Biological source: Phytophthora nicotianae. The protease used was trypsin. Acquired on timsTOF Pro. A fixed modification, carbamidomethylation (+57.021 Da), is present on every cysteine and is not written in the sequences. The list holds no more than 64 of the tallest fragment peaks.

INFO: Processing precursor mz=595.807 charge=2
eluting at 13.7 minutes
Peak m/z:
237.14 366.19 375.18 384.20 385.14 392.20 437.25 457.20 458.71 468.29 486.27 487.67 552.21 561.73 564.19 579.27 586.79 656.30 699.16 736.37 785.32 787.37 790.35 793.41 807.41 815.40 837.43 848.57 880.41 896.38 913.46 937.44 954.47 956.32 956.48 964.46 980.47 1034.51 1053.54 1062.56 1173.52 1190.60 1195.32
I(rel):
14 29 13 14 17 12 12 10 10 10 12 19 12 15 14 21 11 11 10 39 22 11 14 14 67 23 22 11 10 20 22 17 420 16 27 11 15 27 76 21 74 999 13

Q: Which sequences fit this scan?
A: {"HVFAGSLSGGMK": "99%"}

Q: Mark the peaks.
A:
| m/z | ion |
|---|---|
| 237.14 | b2 |
| 366.19 | b3-H2O |
| 384.20 | b3 |
| 392.20 | y4 |
| 586.79 | prec-H2O++ |
| 736.37 | y8 |
| 807.41 | y9 |
| 913.46 | b10 |
| 937.44 | y10-NH3 |
| 954.47 | y10 |
| 1053.54 | y11 |
| 1190.60 | prec |

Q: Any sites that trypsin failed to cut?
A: There are none.

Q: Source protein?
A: ABC transporter domain-containing protein (L914_08969, W2NBW0), residues 812 to 823 (not unique: other genes encoding it, 3).

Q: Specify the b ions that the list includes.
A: b2, b3 and b10.